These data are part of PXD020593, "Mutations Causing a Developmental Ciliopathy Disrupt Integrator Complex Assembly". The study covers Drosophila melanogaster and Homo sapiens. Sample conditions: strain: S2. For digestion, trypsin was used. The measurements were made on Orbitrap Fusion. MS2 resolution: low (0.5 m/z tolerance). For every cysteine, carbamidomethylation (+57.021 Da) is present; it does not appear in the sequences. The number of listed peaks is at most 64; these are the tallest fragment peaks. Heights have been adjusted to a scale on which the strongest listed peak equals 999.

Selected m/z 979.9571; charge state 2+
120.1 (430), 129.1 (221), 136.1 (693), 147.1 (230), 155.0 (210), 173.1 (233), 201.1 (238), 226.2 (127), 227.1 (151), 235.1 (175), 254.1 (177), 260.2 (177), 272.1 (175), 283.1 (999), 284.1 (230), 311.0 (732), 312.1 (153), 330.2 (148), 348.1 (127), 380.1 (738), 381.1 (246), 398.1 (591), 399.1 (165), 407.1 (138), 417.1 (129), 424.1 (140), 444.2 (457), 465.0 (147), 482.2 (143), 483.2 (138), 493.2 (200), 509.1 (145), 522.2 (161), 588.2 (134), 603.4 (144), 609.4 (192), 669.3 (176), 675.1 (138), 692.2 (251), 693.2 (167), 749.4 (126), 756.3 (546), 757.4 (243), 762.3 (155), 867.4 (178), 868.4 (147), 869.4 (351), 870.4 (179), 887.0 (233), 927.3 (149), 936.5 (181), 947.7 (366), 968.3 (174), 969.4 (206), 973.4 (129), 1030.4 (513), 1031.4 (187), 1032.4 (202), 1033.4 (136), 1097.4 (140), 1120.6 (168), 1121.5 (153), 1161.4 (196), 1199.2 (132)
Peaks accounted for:
120.1 → imm(F)
129.1 → y1-18
147.1 → y1
260.2 → y2
283.1 → a2
311.0 → b2
380.1 → b3-18
381.1 → b3-18 isotope
398.1 → b3
399.1 → b3 isotope
407.1 → y3
493.2 → b4-18
522.2 → y4
669.3 → y5 or b6
756.3 → y6
757.4 → y6 isotope
869.4 → y7
870.4 → y7 isotope
927.3 → b8
1032.4 → y8
1033.4 → y8 isotope
1161.4 → y9
Proposed peptide: YFSIASEEYISM(+15.99)DFLK, 0.99
Theoretical neutral mass: 1957.9019 Da
Mass error: -1.2 ppm
Backbone bonds with an ion: 10 of 15
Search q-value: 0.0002
Protein's organism: Drosophila melanogaster
Order taken from the database: Y1-F2, I4-E7, S11-M12